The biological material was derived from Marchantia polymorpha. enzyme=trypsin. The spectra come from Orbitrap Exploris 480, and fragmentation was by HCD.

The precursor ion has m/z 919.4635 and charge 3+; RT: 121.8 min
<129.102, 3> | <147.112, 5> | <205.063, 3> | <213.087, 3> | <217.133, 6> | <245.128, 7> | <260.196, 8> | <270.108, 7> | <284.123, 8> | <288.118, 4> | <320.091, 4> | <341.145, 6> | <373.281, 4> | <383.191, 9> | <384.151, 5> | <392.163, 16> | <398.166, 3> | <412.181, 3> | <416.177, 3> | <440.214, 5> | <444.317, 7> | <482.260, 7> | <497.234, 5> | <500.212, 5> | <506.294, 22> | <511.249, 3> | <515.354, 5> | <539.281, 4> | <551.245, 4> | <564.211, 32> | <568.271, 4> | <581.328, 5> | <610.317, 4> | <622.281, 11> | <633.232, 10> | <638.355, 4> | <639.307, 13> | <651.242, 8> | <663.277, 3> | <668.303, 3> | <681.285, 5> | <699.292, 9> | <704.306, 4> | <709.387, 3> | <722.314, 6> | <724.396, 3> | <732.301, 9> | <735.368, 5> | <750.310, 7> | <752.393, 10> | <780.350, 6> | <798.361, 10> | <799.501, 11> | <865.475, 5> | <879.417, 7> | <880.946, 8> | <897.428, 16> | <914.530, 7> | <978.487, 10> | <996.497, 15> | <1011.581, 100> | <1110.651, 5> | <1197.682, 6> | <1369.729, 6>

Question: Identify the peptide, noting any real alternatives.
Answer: ASEAGPGEVVVPFM(ox)GDSVPDGNLAAILK [highly likely, 95%]

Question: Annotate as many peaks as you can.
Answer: 1011.581 -> y10+; 564.211 -> int PFM(ox)GD; 506.294 -> y10++; 897.428 -> b10+; 392.163 -> int PFM(ox); 996.497 -> b11+; 799.501 -> y8+; 978.487 -> b11-H2O+; 798.361 -> b9+; 699.292 -> b8+; 383.191 -> int PGEV; 284.123 -> int PGE; 880.946 -> y17++; 651.242 -> int PFM(ox)GDS; 260.196 -> y2+; 482.260 -> int PGEVV; 914.530 -> y9+; 444.317 -> y4+; 879.417 -> b10-H2O+; 270.108 -> b3-H2O+; 245.128 -> int PF; 780.350 -> b9-H2O+; 1197.682 -> y12+; 341.145 -> b4-H2O+; 1369.729 -> y14+; 217.133 -> int PF-CO; 515.354 -> y5+; 681.285 -> b8-H2O+; 497.234 -> int PDGNL; 384.151 -> int PDGN; 147.112 -> y1+; 581.328 -> int PGEVVV; 1110.651 -> y11+; 568.271 -> int PDGNLA; 288.118 -> b3+; 320.091 -> int M(ox)GD; 373.281 -> y3+; 213.087 -> int PD; 416.177 -> b5+; 129.102 -> y1-H2O+; 398.166 -> b5-H2O+; 205.063 -> int M(ox)G

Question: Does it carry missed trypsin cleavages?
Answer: Zero missed sites.

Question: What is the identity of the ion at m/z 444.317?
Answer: The peak at m/z 444.317 comes from y4+, that is, the last 4 residues (AILK), charge 1+.

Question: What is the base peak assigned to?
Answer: The peak at m/z 1011.581 is assigned to y10+, which represents the last 10 residues (PDGNLAAILK), charge 1+.

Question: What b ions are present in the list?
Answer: b3, b5, b8, b9, b10 and b11.